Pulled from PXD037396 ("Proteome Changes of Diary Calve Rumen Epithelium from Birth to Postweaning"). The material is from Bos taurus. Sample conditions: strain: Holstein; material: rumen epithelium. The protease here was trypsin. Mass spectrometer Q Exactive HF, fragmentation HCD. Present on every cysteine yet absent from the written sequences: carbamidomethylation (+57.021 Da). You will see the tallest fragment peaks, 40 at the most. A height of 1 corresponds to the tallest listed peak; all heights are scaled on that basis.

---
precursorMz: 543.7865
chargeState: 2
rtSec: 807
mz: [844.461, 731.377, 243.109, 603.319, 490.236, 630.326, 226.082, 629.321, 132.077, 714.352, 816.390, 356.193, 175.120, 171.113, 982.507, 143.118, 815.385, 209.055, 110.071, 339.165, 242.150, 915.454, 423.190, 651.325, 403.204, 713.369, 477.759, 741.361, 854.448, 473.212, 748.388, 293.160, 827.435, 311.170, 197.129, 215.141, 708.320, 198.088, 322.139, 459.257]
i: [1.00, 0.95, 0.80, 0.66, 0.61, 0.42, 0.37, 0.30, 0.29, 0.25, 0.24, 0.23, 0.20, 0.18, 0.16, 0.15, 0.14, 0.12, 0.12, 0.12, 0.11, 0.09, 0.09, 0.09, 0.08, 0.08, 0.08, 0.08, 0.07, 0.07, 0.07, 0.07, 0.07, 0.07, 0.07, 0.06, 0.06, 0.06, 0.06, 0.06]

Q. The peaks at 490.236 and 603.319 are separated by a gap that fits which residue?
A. Delta = 113.083; match: leucine or isoleucine (L/I) (residue mass 113.084).

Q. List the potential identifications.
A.
1. NQLQISNNR 99%

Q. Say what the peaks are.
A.
y1 175.12
b2-NH3 226.08
QL internal 242.15
b2 243.11
y5-H2O^2 293.16
b3-NH3 339.17
b3 356.19
y3 403.20
y4-NH3 473.21
y8-H2O^2 477.76
y4 490.24
y5 603.32
y6-H2O 713.37
y6-NH3 714.35
y6 731.38
y7-NH3 827.44
y7 844.46

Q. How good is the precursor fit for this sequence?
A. Error in ppm: +0.6 (calculated m/z 543.7862).

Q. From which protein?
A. Desmoplakin (DSP, E1BKT9), residues 1764 to 1772.